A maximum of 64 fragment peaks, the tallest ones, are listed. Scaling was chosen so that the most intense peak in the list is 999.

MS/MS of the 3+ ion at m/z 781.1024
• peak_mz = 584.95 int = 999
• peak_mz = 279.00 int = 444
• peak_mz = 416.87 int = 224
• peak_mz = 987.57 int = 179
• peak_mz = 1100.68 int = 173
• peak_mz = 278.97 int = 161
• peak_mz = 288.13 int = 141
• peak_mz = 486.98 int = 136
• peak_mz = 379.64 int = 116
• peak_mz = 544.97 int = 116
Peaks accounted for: {"288.13": "b2", "987.57": "y9", "1100.68": "y10"}
Best hit: TWVIVPMNNSVIIASDLLTVR (prob. 60%); else another sequence or form (prob. 40%)

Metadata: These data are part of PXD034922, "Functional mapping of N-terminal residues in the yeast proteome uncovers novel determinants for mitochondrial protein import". The sample derives from Saccharomyces cerevisiae. The study tests whether N-terminal acetyltransferases NatA, NatB and NatC bind translating ribosomes that make specific sets of proteins, especially mitochondrial precursors for NatC. Protein A-tagged catalytic subunits (Ard1p, Nat3p, Mak3p) were immunoprecipitated by selective translating ribosome affinity purification, with an untagged strain as control. Co-purified proteins were identified by label-free LC-MS/MS in two independent experiments. The sample: strain: BY4741; material: cells; genotype: NAT3-protein A tagged; treatment: bait Nat3p (NatB); extract: IgG affinity purification of translating ribosomes (sel-TRAP). Enzyme used for proteolysis: trypsin. Tandem mass spectra were obtained on Q Exactive by means of HCD fragmentation.